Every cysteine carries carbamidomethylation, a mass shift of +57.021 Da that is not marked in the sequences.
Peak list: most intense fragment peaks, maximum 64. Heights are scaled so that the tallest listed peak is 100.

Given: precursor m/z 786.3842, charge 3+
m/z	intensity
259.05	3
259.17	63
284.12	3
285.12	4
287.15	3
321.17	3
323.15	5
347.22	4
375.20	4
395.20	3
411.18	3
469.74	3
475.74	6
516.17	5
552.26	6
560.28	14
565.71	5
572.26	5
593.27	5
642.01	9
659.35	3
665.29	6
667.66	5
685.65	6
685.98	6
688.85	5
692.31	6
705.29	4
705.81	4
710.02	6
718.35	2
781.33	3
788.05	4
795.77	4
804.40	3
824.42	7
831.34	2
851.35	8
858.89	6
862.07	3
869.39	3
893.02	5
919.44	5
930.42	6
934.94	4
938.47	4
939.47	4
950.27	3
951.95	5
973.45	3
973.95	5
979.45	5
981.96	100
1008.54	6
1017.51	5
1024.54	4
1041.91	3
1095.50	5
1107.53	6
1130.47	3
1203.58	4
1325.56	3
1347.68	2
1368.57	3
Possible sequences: no confident match

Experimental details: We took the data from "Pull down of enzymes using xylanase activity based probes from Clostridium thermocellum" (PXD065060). The origin of the sample is Acetivibrio thermocellus DSM 2360. Proteolysis: trypsin. Instrument = timsTOF HT.